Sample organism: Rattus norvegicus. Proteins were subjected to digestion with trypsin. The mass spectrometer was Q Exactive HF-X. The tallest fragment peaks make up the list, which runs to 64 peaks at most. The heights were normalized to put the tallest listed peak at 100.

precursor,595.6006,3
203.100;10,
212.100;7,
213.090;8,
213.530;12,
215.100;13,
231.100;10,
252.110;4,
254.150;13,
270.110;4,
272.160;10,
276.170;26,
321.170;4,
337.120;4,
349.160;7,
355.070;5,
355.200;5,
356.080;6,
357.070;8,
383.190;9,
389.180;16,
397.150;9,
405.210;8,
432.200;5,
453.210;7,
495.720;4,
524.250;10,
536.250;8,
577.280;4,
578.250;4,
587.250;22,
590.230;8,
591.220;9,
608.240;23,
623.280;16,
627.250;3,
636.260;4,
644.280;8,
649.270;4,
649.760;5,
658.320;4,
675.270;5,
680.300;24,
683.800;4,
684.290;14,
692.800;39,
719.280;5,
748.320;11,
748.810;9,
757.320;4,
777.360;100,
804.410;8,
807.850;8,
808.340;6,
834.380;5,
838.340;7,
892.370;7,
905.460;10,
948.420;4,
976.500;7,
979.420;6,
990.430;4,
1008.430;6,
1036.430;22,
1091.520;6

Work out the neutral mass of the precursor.
Mass (neutral) 1783.780 Da, computed as (m/z − 1.00728) × 3.

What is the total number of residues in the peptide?
The peptide is 17 residues long.

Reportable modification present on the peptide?
Nope.

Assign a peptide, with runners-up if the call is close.
* GLTEPNHGSDPGSMETR 99%

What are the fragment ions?
int. NH = 252.110 | b3-H2O = 254.150 | int. DPG = 270.110 | b3 = 272.160 | y2 = 276.170 | int. PNH = 349.160 | b4-H2O = 383.190 | y7(2+) = 389.180 | y3 = 405.210 | b10-H2O(2+) = 495.720 | y4 = 536.250 | y11-H2O(2+) = 578.250 | y11(2+) = 587.250 | int. PNHGSD = 608.240 | y5 = 623.280 | y12(2+) = 644.280 | y6 = 680.300 | y13-H2O(2+) = 683.800 | y13-NH3(2+) = 684.290 | y13(2+) = 692.800 | y14-H2O(2+) = 748.320 | y14-NH3(2+) = 748.810 | y14(2+) = 757.320 | y7 = 777.360 | y15(2+) = 807.850 | y8 = 892.370 | y9 = 979.420 | b10-H2O = 990.430 | b10 = 1008.430 | y10 = 1036.430

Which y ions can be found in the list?
y2, y3, y4, y5, y6, y7, y8, y9, y10, y11, y12, y13, y14 and y15.

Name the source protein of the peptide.
Glutaryl-CoA dehydrogenase, mitochondrial (Gcdh, A6IY64), residues 187 to 203.

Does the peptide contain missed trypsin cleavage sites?
The peptide contains none.